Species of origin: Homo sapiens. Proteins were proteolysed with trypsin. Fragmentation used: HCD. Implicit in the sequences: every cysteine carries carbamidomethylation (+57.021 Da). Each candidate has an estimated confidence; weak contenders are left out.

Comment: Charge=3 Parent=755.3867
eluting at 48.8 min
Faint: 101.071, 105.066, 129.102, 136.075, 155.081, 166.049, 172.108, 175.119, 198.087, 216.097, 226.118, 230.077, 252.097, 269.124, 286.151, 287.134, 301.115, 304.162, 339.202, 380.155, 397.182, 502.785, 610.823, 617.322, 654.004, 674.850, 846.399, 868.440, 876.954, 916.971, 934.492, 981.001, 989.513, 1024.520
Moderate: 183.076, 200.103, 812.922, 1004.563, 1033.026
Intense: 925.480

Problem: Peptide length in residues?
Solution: Length: 19 residues.

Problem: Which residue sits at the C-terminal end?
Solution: Arginine (R).

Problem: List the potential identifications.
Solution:
1. AQSQPQLYQTDQGEVFLRR, probability 99%

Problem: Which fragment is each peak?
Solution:
m/z 101.071: imm. Q
m/z 136.075: imm. Y
m/z 172.108: a2
m/z 175.119: y1
m/z 183.076: b2-NH3
m/z 198.087: int(QS-H2O)
m/z 200.103: b2
m/z 216.097: int(QS)
m/z 226.118: int(QP)
m/z 269.124: b3-H2O
m/z 287.134: b3
m/z 301.115: int(DQG)
m/z 339.202: int(PQL)
m/z 397.182: b4-H2O
m/z 502.785: y8 2+
m/z 610.823: y10 2+
m/z 674.850: y11 2+
m/z 812.922: y13 2+
m/z 868.440: y14-NH3 2+
m/z 876.954: y14 2+
m/z 916.971: y15-NH3 2+
m/z 925.480: y15 2+
m/z 981.001: y16-NH3 2+
m/z 989.513: y16 2+
m/z 1004.563: y8
m/z 1024.520: y17-NH3 2+
m/z 1033.026: y17 2+